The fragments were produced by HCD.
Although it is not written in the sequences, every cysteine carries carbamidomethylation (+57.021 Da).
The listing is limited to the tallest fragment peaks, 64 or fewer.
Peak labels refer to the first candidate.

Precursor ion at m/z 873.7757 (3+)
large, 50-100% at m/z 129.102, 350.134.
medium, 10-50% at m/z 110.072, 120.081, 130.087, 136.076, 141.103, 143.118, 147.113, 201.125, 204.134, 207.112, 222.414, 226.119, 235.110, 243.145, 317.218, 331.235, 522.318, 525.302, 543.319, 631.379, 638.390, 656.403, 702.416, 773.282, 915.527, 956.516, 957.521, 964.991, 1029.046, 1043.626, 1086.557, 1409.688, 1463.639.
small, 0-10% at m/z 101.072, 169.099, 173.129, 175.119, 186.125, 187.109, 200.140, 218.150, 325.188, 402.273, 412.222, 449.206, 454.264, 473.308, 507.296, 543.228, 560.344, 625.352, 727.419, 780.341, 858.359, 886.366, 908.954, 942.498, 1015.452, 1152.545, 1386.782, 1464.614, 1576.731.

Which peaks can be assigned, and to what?
y(2)+	204.134
y(3)+	317.218
y(7)+	631.379
y(8)+	702.416
y(11)+	915.527
y(12)+	1043.626
y(12)++	522.318
y(15)+	1386.782
y(20)++	964.991
y(21)++	1029.046
b(2)+	235.110
b(3)+	350.134
b(4)+	449.206
b(13)+	1463.639
y(2)-H2O+	186.125
y(2)-NH3+	187.109
b(14)-NH3++	780.341
a(2)+	207.112
internal KGG	243.145
internal PGCEV	543.228
imm. F	120.081

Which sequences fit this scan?
#1 SFDVNKPGCEVDDLKGGVAGGSILKG (0.99)

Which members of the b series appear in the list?
b2, b3, b4 and b13.